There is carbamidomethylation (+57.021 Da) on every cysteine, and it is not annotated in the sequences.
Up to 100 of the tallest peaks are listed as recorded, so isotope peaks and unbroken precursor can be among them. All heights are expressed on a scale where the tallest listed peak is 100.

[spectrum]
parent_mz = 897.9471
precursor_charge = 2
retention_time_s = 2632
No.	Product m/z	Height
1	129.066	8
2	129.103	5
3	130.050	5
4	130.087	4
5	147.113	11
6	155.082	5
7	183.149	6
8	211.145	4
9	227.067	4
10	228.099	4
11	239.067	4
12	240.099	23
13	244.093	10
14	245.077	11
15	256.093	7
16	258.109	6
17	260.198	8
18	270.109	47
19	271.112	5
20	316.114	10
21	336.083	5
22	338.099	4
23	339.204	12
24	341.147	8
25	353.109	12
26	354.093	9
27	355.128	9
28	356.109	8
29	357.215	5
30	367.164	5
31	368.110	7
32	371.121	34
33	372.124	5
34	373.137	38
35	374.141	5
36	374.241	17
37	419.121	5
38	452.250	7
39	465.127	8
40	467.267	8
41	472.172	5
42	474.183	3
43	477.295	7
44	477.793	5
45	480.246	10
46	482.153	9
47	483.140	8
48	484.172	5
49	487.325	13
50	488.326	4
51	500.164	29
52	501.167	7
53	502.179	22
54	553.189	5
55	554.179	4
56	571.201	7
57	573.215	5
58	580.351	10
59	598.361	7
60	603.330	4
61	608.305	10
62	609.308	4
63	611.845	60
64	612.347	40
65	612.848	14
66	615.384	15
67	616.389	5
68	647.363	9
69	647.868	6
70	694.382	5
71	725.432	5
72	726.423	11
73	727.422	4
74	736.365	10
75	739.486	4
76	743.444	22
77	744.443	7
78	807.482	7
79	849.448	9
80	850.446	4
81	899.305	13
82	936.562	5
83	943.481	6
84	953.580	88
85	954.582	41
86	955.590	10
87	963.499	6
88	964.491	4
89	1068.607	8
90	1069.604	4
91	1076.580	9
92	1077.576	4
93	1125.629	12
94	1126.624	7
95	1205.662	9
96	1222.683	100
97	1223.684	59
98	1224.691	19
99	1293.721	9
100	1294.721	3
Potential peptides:
1) [Acetyl]-SQDEAPGDPIQQLNLK [90%]
Mods: acetylation on the N-terminus; Formula: C76H123N21O29; Monoisotopic mass: 1793.8796 Da; Error: +0.0 ppm; Share of listed intensity explained: 77%; Bond coverage: 14 of 15; Species: Homo sapiens; Order taken from the database: P9-I10
Explained peaks:
* 129.103 = y1-H2O
* 130.050 = b1
* 130.087 = y1-NH3
* 147.113 = y1
* 155.082 = int PG
* 183.149 = int PI-CO
* 211.145 = int PI
* 227.067 = int DE-H2O
* 240.099 = b2-H2O
* 244.093 = int QD
* 245.077 = int DE
* 258.109 = b2
* 260.198 = y2
* 270.109 = int PGD
* 271.112 = int PGD iso1
* 316.114 = int DEA
* 339.204 = int PIQ
* 341.147 = int APGD
* 355.128 = b3-H2O
* 356.109 = b3-NH3
* 357.215 = y3-NH3
* 367.164 = int PGDP
* 373.137 = b3
* 374.141 = b3 iso1
* 374.241 = y3
* 474.183 = a4
* 477.295 = y8++
* 477.793 = y8++ iso1
* 480.246 = int PGDPI
* 484.172 = b4-H2O
* 487.325 = y4
* 488.326 = y4 iso1
* 502.179 = b4
* 573.215 = b5
* 580.351 = int PIQQL
* 598.361 = y5-NH3
* 603.330 = y11-NH3++
* 608.305 = int PGDPIQ
* 609.308 = int PGDPIQ iso1
* 611.845 = y11++
* 612.347 = y11++ iso1
* 612.848 = y11++ iso2
* 615.384 = y5
* 616.389 = y5 iso1
* 647.363 = y12++
* 647.868 = y12++ iso1
* 726.423 = y6-NH3
* 727.422 = y6-NH3 iso1
* 743.444 = y6
* 744.443 = y6 iso1
* 936.562 = y8-NH3
* 953.580 = y8
* 954.582 = y8 iso1
* 955.590 = y8 iso2
* 1068.607 = y9
* 1069.604 = y9 iso1
* 1125.629 = y10
* 1126.624 = y10 iso1
* 1205.662 = y11-NH3
* 1222.683 = y11
* 1223.684 = y11 iso1
* 1224.691 = y11 iso2
* 1293.721 = y12
* 1294.721 = y12 iso1

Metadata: The sample under study is from Homo sapiens. The peptides come from proteins digested with trypsin. The method of fragmentation was HCD.